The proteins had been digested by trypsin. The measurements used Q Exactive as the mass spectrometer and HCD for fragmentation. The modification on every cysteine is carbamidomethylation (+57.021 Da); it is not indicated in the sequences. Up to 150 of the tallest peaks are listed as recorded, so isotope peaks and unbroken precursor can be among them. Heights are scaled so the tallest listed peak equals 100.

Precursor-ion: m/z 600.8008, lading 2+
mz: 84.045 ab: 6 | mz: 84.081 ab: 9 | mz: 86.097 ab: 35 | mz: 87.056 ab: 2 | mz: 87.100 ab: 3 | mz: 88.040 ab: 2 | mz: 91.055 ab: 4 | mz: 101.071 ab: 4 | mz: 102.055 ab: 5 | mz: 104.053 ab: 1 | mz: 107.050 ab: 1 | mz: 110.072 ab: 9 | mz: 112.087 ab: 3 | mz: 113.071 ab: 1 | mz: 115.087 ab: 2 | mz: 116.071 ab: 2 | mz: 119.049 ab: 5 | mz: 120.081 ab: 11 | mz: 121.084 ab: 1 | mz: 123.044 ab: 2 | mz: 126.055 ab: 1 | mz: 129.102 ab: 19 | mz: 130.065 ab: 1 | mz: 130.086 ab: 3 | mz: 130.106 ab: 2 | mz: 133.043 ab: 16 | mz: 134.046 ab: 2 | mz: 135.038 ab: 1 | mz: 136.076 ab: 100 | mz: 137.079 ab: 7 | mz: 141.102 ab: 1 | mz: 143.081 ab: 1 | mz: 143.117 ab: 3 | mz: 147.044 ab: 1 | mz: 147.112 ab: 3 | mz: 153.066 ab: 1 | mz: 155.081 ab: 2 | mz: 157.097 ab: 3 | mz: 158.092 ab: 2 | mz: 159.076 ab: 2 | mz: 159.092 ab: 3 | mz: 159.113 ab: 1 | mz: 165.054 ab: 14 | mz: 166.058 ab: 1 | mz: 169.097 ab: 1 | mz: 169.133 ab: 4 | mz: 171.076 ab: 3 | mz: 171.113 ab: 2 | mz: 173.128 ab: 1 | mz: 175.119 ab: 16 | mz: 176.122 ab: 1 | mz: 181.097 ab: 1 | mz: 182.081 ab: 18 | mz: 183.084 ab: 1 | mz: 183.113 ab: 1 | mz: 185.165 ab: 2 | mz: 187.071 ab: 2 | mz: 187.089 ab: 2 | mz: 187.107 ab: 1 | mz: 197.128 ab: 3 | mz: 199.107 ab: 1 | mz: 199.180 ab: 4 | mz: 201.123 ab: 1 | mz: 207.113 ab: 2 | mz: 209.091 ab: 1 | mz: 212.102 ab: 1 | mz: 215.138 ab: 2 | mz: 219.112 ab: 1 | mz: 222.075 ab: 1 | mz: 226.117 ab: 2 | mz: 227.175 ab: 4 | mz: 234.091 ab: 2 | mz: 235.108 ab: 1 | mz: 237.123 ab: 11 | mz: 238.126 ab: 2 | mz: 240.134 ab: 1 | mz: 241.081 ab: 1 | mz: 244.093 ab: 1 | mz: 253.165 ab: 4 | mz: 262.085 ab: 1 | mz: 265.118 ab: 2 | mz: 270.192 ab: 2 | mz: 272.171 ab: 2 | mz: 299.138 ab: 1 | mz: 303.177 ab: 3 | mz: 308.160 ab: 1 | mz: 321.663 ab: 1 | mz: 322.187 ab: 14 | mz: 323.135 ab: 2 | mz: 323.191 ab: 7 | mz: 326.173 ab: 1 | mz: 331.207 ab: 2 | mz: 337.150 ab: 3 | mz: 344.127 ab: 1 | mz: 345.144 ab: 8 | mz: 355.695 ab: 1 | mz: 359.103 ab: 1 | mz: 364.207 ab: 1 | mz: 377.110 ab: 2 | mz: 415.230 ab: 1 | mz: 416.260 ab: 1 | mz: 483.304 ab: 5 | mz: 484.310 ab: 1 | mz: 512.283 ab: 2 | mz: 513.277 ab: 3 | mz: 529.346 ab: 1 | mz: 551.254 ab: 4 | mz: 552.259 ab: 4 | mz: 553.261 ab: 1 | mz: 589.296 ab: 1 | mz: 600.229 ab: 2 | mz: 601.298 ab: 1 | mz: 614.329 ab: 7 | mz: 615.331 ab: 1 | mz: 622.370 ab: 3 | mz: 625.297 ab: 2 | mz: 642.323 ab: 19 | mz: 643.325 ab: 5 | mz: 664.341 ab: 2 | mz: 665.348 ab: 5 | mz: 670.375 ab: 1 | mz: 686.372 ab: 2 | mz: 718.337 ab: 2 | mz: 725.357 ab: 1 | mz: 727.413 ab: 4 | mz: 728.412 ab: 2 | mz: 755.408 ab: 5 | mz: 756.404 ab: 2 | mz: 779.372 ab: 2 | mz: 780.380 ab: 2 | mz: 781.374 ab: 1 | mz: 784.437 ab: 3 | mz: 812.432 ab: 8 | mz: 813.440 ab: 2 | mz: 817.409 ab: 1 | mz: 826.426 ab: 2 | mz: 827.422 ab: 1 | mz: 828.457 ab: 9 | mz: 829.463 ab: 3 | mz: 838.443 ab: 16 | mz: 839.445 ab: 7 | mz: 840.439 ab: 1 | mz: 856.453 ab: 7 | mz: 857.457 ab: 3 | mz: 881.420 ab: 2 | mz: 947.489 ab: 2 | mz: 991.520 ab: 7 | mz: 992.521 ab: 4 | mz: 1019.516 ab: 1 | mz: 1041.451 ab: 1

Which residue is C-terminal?
Tyrosine, Y.

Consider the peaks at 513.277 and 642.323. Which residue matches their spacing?
Gap of 129.046 observed, consistent with residue mass 129.043 for glutamate (E).

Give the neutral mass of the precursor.
By the relation M = (m/z − 1.00728) × 2, M is 1199.587 Da.

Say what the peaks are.
| m/z | ion |
|---|---|
| 182.081 | y1 +Y |
| 345.144 | y2 +Y |
| 270.192 | b2 +LR |
| 513.277 | b4 +EN |
| 642.323 | b5 +E |
| 321.663 | b5(2+) |
| 755.408 | b6 +L |
| 856.453 | b7 +T |
| 1019.516 | b8 +Y |
| 253.165 | b2-NH3 |
| 625.297 | b5-NH3 |
| 838.443 | b7-H2O |
| 614.329 | a5 |
| 727.413 | a6 |
| 828.457 | a7 |
| 991.520 | a8 |
| 197.128 | internal-LT-H2O |
| 215.138 | internal-LT |
| 237.123 | internal-TY-CO |
| 244.093 | internal-EN |
| 265.118 | internal-TY |
| 84.045 | E-H2O immonium |
| 86.097 | L/I immonium |
| 87.056 | N immonium |
| 102.055 | E immonium |
| 112.087 | R-NH3 immonium |
| 136.076 | Y immonium |
| 87.100 | L/I immonium 13C |
| 137.079 | Y immonium 13C |
| 183.084 | y1 13C |
| 238.126 | internal-TY-CO 13C |
| 615.331 | a5 13C |
| 643.325 | b5 13C |
| 728.412 | a6 13C |
| 829.463 | a7 13C |
| 839.445 | b7-H2O 13C |
| 857.457 | b7 13C |
| 992.521 | a8 13C |

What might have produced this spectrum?
1. LRENELTYY (high, 99%)